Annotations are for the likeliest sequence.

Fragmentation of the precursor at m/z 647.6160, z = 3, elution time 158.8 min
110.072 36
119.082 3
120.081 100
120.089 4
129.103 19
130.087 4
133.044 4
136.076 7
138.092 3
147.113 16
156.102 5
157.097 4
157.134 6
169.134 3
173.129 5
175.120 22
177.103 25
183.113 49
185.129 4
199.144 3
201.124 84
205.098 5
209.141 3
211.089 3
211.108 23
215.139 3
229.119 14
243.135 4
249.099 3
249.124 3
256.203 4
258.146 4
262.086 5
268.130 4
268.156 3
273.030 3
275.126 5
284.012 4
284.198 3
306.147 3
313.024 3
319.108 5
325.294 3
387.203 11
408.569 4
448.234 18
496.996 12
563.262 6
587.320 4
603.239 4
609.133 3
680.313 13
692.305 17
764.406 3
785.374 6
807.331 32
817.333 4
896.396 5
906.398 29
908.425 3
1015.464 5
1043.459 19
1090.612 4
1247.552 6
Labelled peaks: imm. H = 110.072, imm. F = 120.081, internal VG-CO = 129.103, imm. C(cam) = 133.044, internal VG = 157.097, y1 = 175.120, internal GF-CO = 177.103, a2 = 201.124, internal GF = 205.098, b2-H2O = 211.108, b2 = 229.119, internal FT = 249.124, a3 = 258.146, internal TC(+57.02) = 262.086, b3-H2O = 268.130, internal GFT = 306.147, internal TC(+57.02)G = 319.108, y3 = 448.234, y4 = 563.262, y5 = 692.305, y6 = 807.331, y7 = 906.398, y8 = 1043.459, y10 = 1247.552
Suggested sequence: EVGFTC(+57.02)GFHVDEDC(+57.02)LR
Reliability: very high
Mods: carbamidomethylation on C6 and carbamidomethylation on C14 | Elemental formula: C82H121N23O28S2 | Intensity explained: 68% | Bonds covered: 9 of 15 | From protein: Probable tRNA (uracil-O(2)-)-methyltransferase (TRMT44, Q8IYL2) | Position in protein: 477-492 | Order taken from the database: E1-V2, G3-C6, G7-F8, C14-L15

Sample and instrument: Sample from Homo sapiens. Experimental condition: strain: HEK293T; material: cells; method: Q Exactive, data-dependent MS/MS. Enzyme: trypsin. The method of fragmentation was HCD.